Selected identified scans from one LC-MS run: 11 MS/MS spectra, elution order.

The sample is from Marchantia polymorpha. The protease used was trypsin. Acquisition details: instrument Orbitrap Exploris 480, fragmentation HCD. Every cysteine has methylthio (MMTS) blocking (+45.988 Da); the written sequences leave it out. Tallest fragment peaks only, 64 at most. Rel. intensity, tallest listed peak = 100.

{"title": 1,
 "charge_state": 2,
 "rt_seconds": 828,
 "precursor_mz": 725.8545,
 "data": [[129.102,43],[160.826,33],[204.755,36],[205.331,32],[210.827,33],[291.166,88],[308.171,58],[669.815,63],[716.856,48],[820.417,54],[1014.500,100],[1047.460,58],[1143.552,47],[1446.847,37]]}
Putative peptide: LGHEGHSGSGQLGSK
Probability correct: 0.90
Mass error: -1.1 ppm
Cleavages seen: 5 of 14
Precursor neutral mass: 1449.694 Da
Fragment ions:
291.166 y3
820.417 y9
1014.500 y11
1143.552 y12
308.171 b3
1047.460 b11
129.102 y1-H2O
716.856 precursor-H2O++

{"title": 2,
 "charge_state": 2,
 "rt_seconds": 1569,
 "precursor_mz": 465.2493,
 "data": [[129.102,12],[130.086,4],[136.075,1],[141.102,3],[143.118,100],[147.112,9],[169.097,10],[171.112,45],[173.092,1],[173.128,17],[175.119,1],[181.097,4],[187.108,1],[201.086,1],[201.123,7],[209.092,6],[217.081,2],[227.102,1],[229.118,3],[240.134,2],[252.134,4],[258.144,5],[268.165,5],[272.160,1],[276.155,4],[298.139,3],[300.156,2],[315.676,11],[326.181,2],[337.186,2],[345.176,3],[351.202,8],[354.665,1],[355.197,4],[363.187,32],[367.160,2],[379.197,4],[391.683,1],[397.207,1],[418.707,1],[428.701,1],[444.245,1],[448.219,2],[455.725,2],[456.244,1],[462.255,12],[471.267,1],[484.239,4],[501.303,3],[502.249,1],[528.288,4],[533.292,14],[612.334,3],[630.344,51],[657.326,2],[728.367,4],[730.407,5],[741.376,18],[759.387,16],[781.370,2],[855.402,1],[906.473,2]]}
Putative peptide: AVEPAVSEK
Probability correct: 0.99
Mass error: -2.7 ppm
Cleavages seen: 7 of 8
Precursor neutral mass: 928.484 Da
Fragment ions:
147.112 y1
276.155 y2
363.187 y3
462.255 y4
533.292 y5
630.344 y6
315.676 y6++
759.387 y7
171.112 b2
300.156 b3
397.207 b4
129.102 y1-H2O
130.086 y1-NH3
258.144 y2-H2O
345.176 y3-H2O
444.245 y4-H2O
612.334 y6-H2O
741.376 y7-H2O
379.197 b4-H2O
143.118 a2
272.160 a3
456.244 precursor-H2O++
141.102 internal PA-CO
169.097 internal PA
187.108 internal VS
209.092 internal EP-H2O
217.081 internal SE
227.102 internal EP
229.118 internal VE
268.165 internal PAV
298.139 internal EPA
355.197 internal PAVS
484.239 internal PAVSE
Probably co-isolated: SLAEGGAPAR (2+), giving y1 175.119, b2 201.123, y5 471.267, y6 528.288, y7 657.326, y8 728.367

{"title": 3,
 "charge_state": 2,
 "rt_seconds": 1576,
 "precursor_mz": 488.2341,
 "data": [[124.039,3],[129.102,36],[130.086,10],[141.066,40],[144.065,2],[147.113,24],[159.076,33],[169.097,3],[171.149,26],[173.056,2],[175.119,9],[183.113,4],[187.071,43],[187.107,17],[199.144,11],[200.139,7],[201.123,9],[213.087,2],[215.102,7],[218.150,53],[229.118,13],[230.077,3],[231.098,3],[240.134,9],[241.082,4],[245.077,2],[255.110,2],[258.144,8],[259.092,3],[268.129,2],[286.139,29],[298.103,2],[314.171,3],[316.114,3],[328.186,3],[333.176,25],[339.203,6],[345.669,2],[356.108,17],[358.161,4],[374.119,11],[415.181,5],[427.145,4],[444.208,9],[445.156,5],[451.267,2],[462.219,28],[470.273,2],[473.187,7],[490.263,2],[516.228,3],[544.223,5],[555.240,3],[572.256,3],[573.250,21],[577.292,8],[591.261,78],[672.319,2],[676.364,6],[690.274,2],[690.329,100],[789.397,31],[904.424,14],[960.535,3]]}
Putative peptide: ADVVEEDAK
Probability correct: 0.99
Mass error: -2.1 ppm
Cleavages seen: 8 of 8
Precursor neutral mass: 974.454 Da
Fragment ions:
147.113 y1
218.150 y2
333.176 y3
462.219 y4
591.261 y5
690.329 y6
345.669 y6++
789.397 y7
904.424 y8
187.071 b2
286.139 b3
129.102 y1-H2O
130.086 y1-NH3
200.139 y2-H2O
201.123 y2-NH3
444.208 y4-H2O
573.250 y5-H2O
672.319 y6-H2O
268.129 b3-H2O
159.076 a2
258.144 a3
171.149 internal VV-CO
187.107 internal DV-CO
199.144 internal VV
215.102 internal DV
229.118 internal VE
231.098 internal EE-CO
241.082 internal EE-H2O
245.077 internal ED
259.092 internal EE
298.103 internal EDA-H2O
314.171 internal DVV
316.114 internal EDA
328.186 internal VVE
356.108 internal EED-H2O
358.161 internal VEE
374.119 internal EED
445.156 internal EEDA
473.187 internal VEED
Probably co-isolated: GDGAVSSVER (2+), giving b2 173.056, y1 175.119, b3 230.077, y4 490.263, y5 577.292, y6 676.364

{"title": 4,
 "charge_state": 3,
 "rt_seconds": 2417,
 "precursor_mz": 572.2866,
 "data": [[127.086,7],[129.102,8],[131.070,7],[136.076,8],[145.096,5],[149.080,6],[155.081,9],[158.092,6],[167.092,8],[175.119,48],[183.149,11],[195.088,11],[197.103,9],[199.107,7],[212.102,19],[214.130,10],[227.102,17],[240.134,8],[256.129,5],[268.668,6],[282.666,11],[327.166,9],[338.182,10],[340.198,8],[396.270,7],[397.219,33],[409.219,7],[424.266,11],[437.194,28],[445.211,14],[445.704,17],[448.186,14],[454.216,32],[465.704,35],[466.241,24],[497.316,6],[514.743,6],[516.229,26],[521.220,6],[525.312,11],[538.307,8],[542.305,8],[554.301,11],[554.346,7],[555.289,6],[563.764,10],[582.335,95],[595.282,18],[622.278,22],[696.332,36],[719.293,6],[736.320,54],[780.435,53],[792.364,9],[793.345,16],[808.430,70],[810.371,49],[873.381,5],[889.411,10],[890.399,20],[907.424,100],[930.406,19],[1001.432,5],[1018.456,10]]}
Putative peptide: GRPITGPEPNTEQYR
Probability correct: 0.99
Mass error: -3.2 ppm
Cleavages seen: 12 of 14
Precursor neutral mass: 1713.838 Da
Fragment ions:
175.119 y1
338.182 y2
466.241 y3
595.282 y4
696.332 y5
810.371 y6
907.424 y7
454.216 y7++
214.130 b2
424.266 b4
525.312 b5
582.335 b6
340.198 b7++
808.430 b8
158.092 y1-NH3
792.364 y6-H2O
793.345 y6-NH3
889.411 y7-H2O
890.399 y7-NH3
445.211 y7-H2O++
445.704 y7-NH3++
1018.456 y8-H2O
197.103 b2-NH3
282.666 b6-H2O++
396.270 a4
497.316 a5
780.435 a8
127.086 internal GP-CO
155.081 internal GP
199.107 internal PE-CO
212.102 internal PN
227.102 internal PE
256.129 internal TGP
136.076 Imm-Y

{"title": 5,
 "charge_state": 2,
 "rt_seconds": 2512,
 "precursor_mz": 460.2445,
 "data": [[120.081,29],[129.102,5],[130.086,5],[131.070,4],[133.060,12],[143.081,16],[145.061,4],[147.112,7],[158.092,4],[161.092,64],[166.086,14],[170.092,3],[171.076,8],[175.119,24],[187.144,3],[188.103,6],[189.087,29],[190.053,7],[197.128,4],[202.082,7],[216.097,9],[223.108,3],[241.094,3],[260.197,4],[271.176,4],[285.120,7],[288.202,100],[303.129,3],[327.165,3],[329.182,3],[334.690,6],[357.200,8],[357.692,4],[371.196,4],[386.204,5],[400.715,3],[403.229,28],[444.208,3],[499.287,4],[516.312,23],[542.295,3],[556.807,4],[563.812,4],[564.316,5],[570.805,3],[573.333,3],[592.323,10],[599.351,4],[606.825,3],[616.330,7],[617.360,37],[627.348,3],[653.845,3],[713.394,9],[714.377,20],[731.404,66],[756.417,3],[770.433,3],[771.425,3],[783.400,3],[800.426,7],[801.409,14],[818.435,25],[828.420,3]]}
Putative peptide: TSNTLDLR
Probability correct: 0.99
Mass error: -2.8 ppm
Cleavages seen: 7 of 7
Precursor neutral mass: 918.474 Da
Fragment ions:
175.119 y1
288.202 y2
403.229 y3
516.312 y4
617.360 y5
731.404 y6
818.435 y7
189.087 b2
303.129 b3
158.092 y1-NH3
271.176 y2-NH3
386.204 y3-NH3
499.287 y4-NH3
599.351 y5-H2O
713.394 y6-H2O
714.377 y6-NH3
357.200 y6-H2O++
357.692 y6-NH3++
800.426 y7-H2O
801.409 y7-NH3
400.715 y7-H2O++
171.076 b2-H2O
285.120 b3-H2O
161.092 a2
188.103 internal NT-CO
202.082 internal SN
216.097 internal NT
329.182 internal NTL
444.208 internal NTLD

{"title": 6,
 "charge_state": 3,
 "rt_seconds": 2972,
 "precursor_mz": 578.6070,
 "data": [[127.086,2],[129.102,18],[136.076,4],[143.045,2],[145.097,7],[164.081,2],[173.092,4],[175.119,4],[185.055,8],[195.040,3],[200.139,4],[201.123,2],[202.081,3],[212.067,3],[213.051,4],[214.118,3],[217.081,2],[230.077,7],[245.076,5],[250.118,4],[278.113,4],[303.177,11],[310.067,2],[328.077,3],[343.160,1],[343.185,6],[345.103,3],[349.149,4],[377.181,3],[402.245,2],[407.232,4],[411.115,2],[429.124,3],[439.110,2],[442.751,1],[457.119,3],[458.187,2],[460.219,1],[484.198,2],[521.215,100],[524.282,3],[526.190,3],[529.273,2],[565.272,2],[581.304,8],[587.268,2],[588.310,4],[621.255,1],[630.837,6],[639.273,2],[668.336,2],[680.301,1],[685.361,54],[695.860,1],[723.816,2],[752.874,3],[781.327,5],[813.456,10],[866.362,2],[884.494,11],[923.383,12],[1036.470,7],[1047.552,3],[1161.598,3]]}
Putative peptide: DNDEVNYAKPGENLR
Probability correct: 0.99
Mass error: -1.4 ppm
Cleavages seen: 12 of 14
Precursor neutral mass: 1732.799 Da
Fragment ions:
175.119 y1
402.245 y3
588.310 y5
685.361 y6
343.185 y6++
813.456 y7
407.232 y7++
884.494 y8
442.751 y8++
1047.552 y9
524.282 y9++
1161.598 y10
581.304 y10++
630.837 y11++
752.874 y13++
230.077 b2
345.103 b3
723.816 b13++
668.336 y6-NH3
212.067 b2-H2O
213.051 b2-NH3
328.077 b3-NH3
457.119 b4-NH3
202.081 a2
343.160 internal EVN
349.149 internal NYA
377.181 internal VNY
458.187 internal NDEV
136.076 Imm-Y

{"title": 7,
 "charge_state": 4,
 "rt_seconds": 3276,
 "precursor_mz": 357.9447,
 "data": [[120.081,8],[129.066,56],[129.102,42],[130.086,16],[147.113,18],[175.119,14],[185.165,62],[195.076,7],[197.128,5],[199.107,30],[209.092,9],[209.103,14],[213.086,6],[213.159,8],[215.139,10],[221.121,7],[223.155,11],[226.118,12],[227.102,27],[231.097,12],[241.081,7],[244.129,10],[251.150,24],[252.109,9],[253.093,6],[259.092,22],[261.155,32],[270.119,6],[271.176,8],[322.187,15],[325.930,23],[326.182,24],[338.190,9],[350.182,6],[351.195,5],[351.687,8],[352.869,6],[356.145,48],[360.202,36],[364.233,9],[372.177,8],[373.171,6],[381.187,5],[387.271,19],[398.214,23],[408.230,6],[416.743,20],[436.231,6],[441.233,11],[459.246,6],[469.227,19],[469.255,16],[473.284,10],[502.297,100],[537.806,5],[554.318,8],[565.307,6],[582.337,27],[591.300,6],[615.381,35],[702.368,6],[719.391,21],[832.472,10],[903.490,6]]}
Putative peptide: GAPEEILHLAHNK
Probability correct: 0.99
Mass error: -1.7 ppm
Cleavages seen: 11 of 12
Precursor neutral mass: 1427.750 Da
Fragment ions:
147.113 y1
261.155 y2
398.214 y3
469.255 y4
582.337 y5
719.391 y6
360.202 y6++
832.472 y7
416.743 y7++
473.284 y8++
537.806 y9++
325.930 y11++++
129.066 b2
226.118 b3
129.102 y1-H2O
130.086 y1-NH3
244.129 y2-NH3
381.187 y3-NH3
565.307 y5-NH3
702.368 y6-NH3
351.687 y6-NH3++
408.230 y7-NH3++
322.187 internal HLA
356.145 internal PEE
364.233 internal ILH
372.177 internal EEI
436.231 internal LAHN
459.246 internal HLAH
469.227 internal PEEI
326.182 y11++++ M+1

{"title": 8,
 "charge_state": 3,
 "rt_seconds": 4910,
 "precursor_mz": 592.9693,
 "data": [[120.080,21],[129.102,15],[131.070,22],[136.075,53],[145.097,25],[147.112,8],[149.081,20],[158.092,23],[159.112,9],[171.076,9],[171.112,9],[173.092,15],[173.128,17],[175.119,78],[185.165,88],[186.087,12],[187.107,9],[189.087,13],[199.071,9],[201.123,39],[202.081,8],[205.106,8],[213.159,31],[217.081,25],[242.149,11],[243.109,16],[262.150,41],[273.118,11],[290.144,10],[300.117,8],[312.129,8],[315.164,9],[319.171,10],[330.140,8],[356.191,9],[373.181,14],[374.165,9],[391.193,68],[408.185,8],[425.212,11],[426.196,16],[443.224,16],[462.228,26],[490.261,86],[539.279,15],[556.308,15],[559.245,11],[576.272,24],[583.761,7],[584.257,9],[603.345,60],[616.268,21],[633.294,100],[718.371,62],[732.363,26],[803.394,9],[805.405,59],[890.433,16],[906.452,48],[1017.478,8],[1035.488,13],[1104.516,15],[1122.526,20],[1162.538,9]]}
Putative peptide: LSNAGLVSETSDIVTDR
Probability correct: 0.99
Mass error: -2.3 ppm
Cleavages seen: 14 of 16
Precursor neutral mass: 1775.886 Da
Fragment ions:
175.119 y1
290.144 y2
391.193 y3
490.261 y4
603.345 y5
718.371 y6
805.405 y7
906.452 y8
1035.488 y9
1122.526 y10
201.123 b2
315.164 b3
443.224 b5
556.308 b6
158.092 y1-NH3
273.118 y2-NH3
373.181 y3-H2O
374.165 y3-NH3
1017.478 y9-H2O
1104.516 y10-H2O
425.212 b5-H2O
426.196 b5-NH3
539.279 b6-NH3
173.128 a2
159.112 internal VS-CO
171.076 internal TS-H2O
171.112 internal GL
185.165 internal LV-CO
186.087 internal NA
187.107 internal VS
189.087 internal TS
199.071 internal SE-H2O
202.081 internal SN
213.159 internal LV
217.081 internal SE
242.149 internal AGL
243.109 internal NAG
330.140 internal SNAG
356.191 internal NAGL

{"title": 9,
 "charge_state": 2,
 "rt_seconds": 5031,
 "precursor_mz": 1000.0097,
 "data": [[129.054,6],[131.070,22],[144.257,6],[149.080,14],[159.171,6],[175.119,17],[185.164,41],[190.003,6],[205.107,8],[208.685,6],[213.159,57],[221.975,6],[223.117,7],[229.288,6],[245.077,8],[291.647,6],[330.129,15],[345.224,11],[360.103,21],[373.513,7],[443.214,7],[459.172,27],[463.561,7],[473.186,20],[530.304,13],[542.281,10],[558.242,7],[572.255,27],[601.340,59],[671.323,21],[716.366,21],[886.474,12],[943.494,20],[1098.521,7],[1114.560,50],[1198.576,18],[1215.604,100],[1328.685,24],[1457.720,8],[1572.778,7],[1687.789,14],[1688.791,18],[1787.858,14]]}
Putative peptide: VIVDDEITNGGGLDANAGLR
Probability correct: 0.99
Mass error: +1.5 ppm
Cleavages seen: 13 of 19
Precursor neutral mass: 1998.005 Da
Fragment ions:
175.119 y1
345.224 y3
530.304 y5
601.340 y6
716.366 y7
886.474 y9
943.494 y10
1114.560 y12
1215.604 y13
1328.685 y14
1457.720 y15
1687.789 y17
213.159 b2
542.281 b5
671.323 b6
1198.576 y13-NH3
185.164 a2
245.077 internal DE
330.129 internal VDD
360.103 internal DDE
443.214 internal IVDD
459.172 internal VDDE
473.186 internal DDEI
1688.791 y17 M+1

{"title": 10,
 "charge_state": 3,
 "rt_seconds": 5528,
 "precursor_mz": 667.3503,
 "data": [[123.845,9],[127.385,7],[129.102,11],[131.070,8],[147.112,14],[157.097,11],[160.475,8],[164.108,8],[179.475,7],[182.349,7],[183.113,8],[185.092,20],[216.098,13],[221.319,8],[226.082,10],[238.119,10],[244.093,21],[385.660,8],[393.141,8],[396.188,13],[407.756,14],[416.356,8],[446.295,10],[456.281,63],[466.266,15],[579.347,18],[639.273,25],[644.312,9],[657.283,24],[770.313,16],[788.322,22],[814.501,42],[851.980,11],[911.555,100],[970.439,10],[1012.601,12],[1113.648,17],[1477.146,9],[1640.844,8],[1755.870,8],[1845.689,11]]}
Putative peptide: QDPSAGTMVTTPPSALLSVK
Probability correct: 0.90
Mass error: -0.3 ppm
Cleavages seen: 9 of 19
Precursor neutral mass: 1999.029 Da
Fragment ions:
147.112 y1
446.295 y4
814.501 y8
407.756 y8++
911.555 y9
456.281 y9++
1012.601 y10
1113.648 y11
244.093 b2
657.283 b7
788.322 b8
129.102 y1-H2O
226.082 b2-H2O
639.273 b7-H2O
770.313 b8-H2O
216.098 a2
157.097 internal PS-CO
185.092 internal PS
466.266 internal PPSAL
579.347 internal PPSALL

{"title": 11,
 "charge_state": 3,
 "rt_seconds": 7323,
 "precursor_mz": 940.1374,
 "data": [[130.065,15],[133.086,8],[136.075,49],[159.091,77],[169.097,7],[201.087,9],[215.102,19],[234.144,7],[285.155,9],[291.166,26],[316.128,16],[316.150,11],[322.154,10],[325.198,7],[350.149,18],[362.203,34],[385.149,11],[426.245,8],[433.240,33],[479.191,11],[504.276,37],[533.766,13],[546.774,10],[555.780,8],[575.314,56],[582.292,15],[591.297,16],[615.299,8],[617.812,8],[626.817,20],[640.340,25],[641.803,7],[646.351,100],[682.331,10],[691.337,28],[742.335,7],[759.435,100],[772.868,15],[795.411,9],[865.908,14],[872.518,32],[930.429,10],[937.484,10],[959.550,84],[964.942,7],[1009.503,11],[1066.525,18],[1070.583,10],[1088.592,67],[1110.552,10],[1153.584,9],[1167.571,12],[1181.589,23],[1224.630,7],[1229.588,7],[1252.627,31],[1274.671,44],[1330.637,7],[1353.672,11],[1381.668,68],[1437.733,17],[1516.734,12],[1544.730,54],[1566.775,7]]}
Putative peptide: VDTPARPGSQTAAEYWESLIAAAAAGSK
Probability correct: 0.99
Mass error: -1.1 ppm
Cleavages seen: 20 of 27
Precursor neutral mass: 2817.390 Da
Fragment ions:
234.144 y2
291.166 y3
362.203 y4
433.240 y5
504.276 y6
575.314 y7
646.351 y8
759.435 y9
872.518 y10
959.550 y11
1088.592 y12
1274.671 y13
1437.733 y14
1566.775 y15
215.102 b2
316.150 b3
640.340 b6
1009.503 b10
1110.552 b11
555.780 b11++
1181.589 b12
591.297 b12++
1252.627 b13
626.817 b13++
1381.668 b14
691.337 b14++
1544.730 b15
772.868 b15++
865.908 b16++
930.429 b17++
1070.583 y12-H2O
546.774 b11-H2O++
582.292 b12-H2O++
617.812 b13-H2O++
682.331 b14-H2O++
964.942 b18-H2O++
1224.630 a13
1353.672 a14
1516.734 a15
169.097 internal PA
201.087 internal AE
285.155 internal AAAA
316.128 internal WE
322.154 internal YW-CO
325.198 internal PAR
350.149 internal YW
426.245 internal TPAR
479.191 internal EYW
136.075 Imm-Y
159.091 Imm-W